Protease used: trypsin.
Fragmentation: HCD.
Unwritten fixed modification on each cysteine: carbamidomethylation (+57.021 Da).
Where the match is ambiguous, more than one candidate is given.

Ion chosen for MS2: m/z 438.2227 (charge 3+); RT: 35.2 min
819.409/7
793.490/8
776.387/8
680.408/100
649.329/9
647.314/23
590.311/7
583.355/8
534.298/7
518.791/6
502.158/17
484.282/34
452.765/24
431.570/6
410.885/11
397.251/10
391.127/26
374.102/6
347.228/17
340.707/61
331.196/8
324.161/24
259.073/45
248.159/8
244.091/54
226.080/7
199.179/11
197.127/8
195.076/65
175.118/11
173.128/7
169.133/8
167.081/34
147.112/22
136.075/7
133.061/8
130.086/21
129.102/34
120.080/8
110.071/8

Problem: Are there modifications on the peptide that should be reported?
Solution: Yes. Reportable: oxidation on M2.

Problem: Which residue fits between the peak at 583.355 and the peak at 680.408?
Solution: A gap of 97.053 fits proline (P), residue mass 97.053.

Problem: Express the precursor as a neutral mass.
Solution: The m/z less the proton mass (1.00728), all multiplied by 3, is 1311.646 Da.

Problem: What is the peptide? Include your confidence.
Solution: EM[Oxidation]DQLPVHSIK
Estimated confidence: near certain, 99%

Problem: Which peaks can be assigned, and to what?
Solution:
| m/z | ion |
|---|---|
| 680.408 | y6 |
| 340.707 | y6(2+) |
| 244.091 | int DQ |
| 259.073 | b2-H2O |
| 129.102 | y1-H2O |
| 484.282 | y4 |
| 391.127 | int M[Oxidation]DQ |
| 452.765 | y8-NH3(2+) |
| 147.112 | y1 |
| 130.086 | y1-NH3 |
| 502.158 | b4-H2O |
| 347.228 | y3 |
| 397.251 | y7(2+) |
| 110.071 | Imm-H |
| 169.133 | int PV-CO |
| 793.490 | y7 |
| 583.355 | y5 |
| 197.127 | int PV |
| 534.298 | int PVHSI |
| 374.102 | b3-H2O |
| 518.791 | y9(2+) |

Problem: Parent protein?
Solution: General transcription factor 3C polypeptide 4 (GTF3C4, Q9UKN8), residues 365 to 375.

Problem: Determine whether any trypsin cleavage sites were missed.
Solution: No missed sites.

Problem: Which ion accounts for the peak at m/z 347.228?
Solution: Ion: y3. m/z: 347.228. Corresponds to the last 3 residues (SIK), charge 1+.